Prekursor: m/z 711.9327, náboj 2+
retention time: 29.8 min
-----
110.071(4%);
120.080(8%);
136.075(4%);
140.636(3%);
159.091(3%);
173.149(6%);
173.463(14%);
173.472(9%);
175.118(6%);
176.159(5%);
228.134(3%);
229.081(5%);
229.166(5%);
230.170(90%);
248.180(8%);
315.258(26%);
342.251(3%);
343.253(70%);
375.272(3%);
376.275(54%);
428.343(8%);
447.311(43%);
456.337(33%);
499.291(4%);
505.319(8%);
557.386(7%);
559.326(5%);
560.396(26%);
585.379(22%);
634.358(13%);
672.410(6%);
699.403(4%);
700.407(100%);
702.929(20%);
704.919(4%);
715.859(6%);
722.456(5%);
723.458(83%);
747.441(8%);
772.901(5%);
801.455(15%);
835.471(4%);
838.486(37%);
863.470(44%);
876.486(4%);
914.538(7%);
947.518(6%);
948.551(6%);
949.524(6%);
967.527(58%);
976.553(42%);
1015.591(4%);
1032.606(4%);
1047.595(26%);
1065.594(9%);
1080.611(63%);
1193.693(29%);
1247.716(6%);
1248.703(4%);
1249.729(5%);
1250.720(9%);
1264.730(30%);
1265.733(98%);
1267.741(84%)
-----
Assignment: (tmt)-LIEDYLAK(tmt) - confident, 99%
Chemical formula: C61[13C]8H113N11[15N]2O18 | Theoretical neutral mass: 1421.8536 Da | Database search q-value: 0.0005 | Protein: Trafficking protein particle complex subunit BET3 (CTHT_0047240, G0S9U8) | Residues the ladder does not order: none
Fragment annotation: {"y1": 376.275, "y2": 447.311, "y3": 560.396, "y4": 723.458, "y5": 838.486, "y6": 967.527, "y7": 1080.611, "b1": 343.253, "b2": 456.337, "b3": 585.379, "b4": 700.407, "b5": 863.470, "b6": 976.553, "b7": 1047.595, "y6-H2O": 949.524, "a1": 315.258, "a2": 428.343, "a3": 557.386, "a4": 672.410, "a5": 835.471, "parent-H2O 2+": 702.929, "imm. Y": 136.075, "intact tag": 230.170}

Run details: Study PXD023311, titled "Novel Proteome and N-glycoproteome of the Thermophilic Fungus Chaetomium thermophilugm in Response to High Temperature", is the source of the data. The sample was sourced from Thermochaetoides thermophila. Sample details: strain: CGMCC 3.17990; material: mycelium; medium: CCM medium; time: 3 days growth; temperature: 30, 50 and 55 °C mixed in one TMT set; fraction: 5. The protease here was trypsin. Instrument = Q Exactive Plus; fragmentation = HCD.